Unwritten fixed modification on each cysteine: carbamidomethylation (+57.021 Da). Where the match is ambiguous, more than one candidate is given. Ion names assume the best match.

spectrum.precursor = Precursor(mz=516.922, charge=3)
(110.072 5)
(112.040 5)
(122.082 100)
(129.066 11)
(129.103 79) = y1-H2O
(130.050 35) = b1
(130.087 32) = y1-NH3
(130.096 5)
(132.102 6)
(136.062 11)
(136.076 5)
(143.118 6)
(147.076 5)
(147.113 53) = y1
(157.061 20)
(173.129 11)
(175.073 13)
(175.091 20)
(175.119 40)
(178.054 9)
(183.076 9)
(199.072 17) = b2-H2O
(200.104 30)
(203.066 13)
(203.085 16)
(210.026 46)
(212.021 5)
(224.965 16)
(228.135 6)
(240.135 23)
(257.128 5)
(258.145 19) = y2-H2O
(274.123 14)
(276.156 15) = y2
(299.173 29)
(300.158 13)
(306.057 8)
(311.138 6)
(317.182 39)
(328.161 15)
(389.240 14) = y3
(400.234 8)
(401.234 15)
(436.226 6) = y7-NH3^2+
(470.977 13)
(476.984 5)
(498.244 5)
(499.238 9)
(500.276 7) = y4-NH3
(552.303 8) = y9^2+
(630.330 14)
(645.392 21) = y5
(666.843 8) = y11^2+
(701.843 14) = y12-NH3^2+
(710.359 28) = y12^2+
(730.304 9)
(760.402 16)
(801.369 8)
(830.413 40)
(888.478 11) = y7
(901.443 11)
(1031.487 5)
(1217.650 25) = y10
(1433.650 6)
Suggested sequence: [Acetyl]-SSDNSKQDKQIEK
Confidence in the match: 99%
Molecular formula: C62H105N19O27
Intensity explained: 35%
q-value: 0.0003
Source protein: Mitochondrial oxaloacetate transport protein (OAC1, P32332)
Position in protein: 2-14
Protein's organism: Saccharomyces cerevisiae
Measured neutral mass: 1547.744 Da
Stretches of unproven order: S5-K6, Q7-D8, K9-Q10

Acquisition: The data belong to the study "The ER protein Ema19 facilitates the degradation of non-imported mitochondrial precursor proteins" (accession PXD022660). The study's record names Chlamydomonas reinhardtii and Saccharomyces cerevisiae. Sample details: material: cell lysate; medium: full medium with 2% glucose; extract: GFP-Trap co-immunoprecipitation, on-bead tryptic digest. The proteins were cleaved with trypsin. Instrument | Q Exactive HF. Fragment m/z values are singly charged equivalents where a charge could be assigned, and as recorded otherwise.